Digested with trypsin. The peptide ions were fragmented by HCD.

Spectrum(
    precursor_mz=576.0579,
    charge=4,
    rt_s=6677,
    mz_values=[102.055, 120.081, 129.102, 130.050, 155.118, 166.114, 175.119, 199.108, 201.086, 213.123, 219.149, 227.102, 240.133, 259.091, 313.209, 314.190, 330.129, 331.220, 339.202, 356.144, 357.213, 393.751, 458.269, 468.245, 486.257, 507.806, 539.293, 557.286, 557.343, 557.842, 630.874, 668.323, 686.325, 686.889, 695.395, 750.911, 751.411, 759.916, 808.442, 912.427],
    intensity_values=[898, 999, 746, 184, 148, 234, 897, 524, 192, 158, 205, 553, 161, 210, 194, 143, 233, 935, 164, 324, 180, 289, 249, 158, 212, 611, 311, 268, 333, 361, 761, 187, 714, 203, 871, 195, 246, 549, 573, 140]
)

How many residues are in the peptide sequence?
Peptide length = 19 residues.

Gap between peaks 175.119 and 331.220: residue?
The distance between the peaks is 156.101, which fits the residue mass of arginine (R), 156.101.

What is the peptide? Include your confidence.
KVEEAEPEEFVVEKVLDRR
P(correct): 99%

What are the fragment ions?
175.119 y_1; 331.220 y_2; 166.114 y_2(2+); 393.751 y_6(2+); 458.269 y_7(2+); 507.806 y_8(2+); 557.343 y_9(2+); 630.874 y_10(2+); 695.395 y_11(2+); 759.916 y_12(2+); 808.442 y_13(2+); 539.293 y_13(3+); 357.213 b_3; 486.257 b_4; 912.427 b_8; 313.209 y_2-H2O; 314.190 y_2-NH3; 750.911 y_12-H2O(2+); 339.202 b_3-H2O; 468.245 b_4-H2O; 668.323 b_6-H2O; 199.108 int. EP-CO; 201.086 int. EA; 227.102 int. EP; 259.091 int. EE; 330.129 int. EEA; 356.144 int. EPE; 102.055 E immonium; 120.081 F immonium; 557.842 y_9(2+) isotope; 751.411 y_12-H2O(2+) isotope

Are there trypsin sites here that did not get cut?
The sequence shows 3: after K1, K14 and R18.

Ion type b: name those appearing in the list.
b3, b4 and b8.

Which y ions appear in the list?
y1, y2, y6, y7, y8, y9, y10, y11, y12 and y13.